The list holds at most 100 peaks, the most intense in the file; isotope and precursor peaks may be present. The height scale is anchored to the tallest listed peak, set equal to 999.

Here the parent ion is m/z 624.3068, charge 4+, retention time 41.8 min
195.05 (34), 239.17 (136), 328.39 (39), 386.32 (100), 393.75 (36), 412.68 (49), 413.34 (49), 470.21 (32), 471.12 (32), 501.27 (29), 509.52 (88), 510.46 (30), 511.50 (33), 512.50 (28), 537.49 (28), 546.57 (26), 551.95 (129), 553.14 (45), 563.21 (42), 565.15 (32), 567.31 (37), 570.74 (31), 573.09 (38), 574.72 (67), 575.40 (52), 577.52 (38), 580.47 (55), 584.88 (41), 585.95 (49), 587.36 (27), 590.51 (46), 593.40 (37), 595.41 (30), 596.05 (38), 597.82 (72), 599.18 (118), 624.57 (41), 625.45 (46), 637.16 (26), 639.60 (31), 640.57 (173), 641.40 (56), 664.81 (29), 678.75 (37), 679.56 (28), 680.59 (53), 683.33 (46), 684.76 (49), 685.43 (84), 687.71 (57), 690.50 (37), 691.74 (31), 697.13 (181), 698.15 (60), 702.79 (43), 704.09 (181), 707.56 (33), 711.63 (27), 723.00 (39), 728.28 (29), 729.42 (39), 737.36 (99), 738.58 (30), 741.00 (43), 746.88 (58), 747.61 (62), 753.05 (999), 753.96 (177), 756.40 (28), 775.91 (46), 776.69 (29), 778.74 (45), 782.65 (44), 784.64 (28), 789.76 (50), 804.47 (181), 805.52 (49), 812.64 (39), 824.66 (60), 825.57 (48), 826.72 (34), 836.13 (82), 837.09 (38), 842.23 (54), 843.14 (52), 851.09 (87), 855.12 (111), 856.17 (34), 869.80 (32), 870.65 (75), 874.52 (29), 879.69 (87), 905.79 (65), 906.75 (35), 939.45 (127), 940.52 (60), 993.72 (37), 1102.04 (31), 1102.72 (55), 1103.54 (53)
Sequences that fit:
1) THFGGGKTTGFGMIYDSLDYAKK | 99%
Chemical formula: C113H168N28O34S
Precursor mass error: -0.7 ppm
Protein: Small ribosomal subunit protein eS24 (RPS24, P62847)
Residues: 62-84
Organism: Homo sapiens
Residues whose order the peaks leave open: T1-H2, G4-K7, G10-M13, L18-D19, Y20-K23
What each peak is: 239.17 = b2+ | 386.32 = b3+ | 509.52 = y4+ | 510.46 = y4+ isotope | 551.95 = y9++ or b16-H2O+++ | 640.57 = b13++ | 685.43 = b7+ | 697.13 = b14++ | 704.09 = y20+++ | 737.36 = y6+ | 753.05 = y21+++ | 804.47 = y14++ | 824.66 = y7+ | 836.13 = b16++ | 855.12 = y15++ | 879.69 = b17++ | 939.45 = y8+ | 940.52 = y8+ isotope | 1102.72 = y9+

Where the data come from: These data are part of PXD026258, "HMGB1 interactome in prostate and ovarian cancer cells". The sample was prepared from Homo sapiens. Recorded for this sample: material: cancer cells. The protein sample was treated with trypsin for digestion. Setup: LTQ Orbitrap Velos, CID. Low-resolution MS/MS; allow 0.5 m/z on fragment masses.